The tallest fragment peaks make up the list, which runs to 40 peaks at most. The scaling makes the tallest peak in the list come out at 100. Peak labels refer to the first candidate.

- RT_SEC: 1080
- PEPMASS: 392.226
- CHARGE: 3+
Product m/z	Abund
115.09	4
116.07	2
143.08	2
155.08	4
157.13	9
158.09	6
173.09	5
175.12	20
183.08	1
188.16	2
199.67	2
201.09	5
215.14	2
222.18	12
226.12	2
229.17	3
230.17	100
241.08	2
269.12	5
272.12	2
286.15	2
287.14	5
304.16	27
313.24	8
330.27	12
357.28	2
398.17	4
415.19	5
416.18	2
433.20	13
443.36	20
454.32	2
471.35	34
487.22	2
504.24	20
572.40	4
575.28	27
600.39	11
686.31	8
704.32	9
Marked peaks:
115.09	internal AA-CO
143.08	internal AA
158.09	y_1-NH3
173.09	internal EA-CO
175.12	y_1
183.08	internal EA-H2O
201.09	internal EA
230.17	tag ion
272.12	internal EAA
286.15	y_2-H2O
287.14	y_2-NH3
304.16	y_2
330.27	a_1
415.19	y_3-H2O
416.18	y_3-NH3
433.20	y_3
443.36	a_2
454.32	b_2-NH3
471.35	b_2
487.22	y_4-NH3
504.24	y_4
572.40	a_3
575.28	y_5
600.39	b_3
686.31	y_6-H2O
704.32	y_6
Candidate peptides:
  [+229.1629]-KLEAAEER, 0.60
  K[+229.1629]LEAAEER, 0.35
Same sequence; the site is what is uncertain.
Observed mass: 1173.656 Da

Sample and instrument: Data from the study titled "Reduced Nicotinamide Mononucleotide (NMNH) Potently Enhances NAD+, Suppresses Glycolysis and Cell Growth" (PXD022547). Species sampled: Homo sapiens. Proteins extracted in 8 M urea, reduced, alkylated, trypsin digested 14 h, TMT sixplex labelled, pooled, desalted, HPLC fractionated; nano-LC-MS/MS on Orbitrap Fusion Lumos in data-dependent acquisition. Protein digestion was performed with trypsin. Instrument = Orbitrap Fusion Lumos; fragmentation = HCD.